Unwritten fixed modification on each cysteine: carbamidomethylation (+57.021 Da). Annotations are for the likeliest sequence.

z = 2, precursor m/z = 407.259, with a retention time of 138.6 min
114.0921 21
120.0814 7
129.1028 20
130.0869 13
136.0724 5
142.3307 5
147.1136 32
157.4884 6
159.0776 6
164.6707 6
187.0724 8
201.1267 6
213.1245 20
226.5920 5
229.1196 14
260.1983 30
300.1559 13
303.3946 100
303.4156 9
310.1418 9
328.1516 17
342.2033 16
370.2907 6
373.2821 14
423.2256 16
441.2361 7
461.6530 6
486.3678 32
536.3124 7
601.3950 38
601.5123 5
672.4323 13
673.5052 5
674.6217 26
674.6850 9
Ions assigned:
- a1, 114.0921
- y1-H2O, 129.1028
- y1-NH3, 130.0869
- y1, 147.1136
- AD-CO internal, 159.0776
- AD internal, 187.0724
- b2, 213.1245
- DL internal, 229.1196
- y2, 260.1983
- a3, 300.1559
- b3-H2O, 310.1418
- b3, 328.1516
- DLL internal, 342.2033
- y3, 373.2821
- b4-H2O, 423.2256
- b4, 441.2361
- y4, 486.3678
- b5-H2O, 536.3124
- y5, 601.3950
- y6, 672.4323
Call: [Formyl]-IADLLLK
How sure: moderate
Next best: [Formyl]-IADILLK (very low)

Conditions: Taxonomy: Drosophila melanogaster. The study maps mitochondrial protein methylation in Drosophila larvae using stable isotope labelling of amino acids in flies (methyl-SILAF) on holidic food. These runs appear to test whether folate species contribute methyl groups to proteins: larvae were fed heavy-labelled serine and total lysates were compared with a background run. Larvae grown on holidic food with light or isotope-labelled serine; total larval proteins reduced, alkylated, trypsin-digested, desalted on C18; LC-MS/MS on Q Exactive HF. The enzyme used for digestion was trypsin. The experiment used HCD for fragmentation.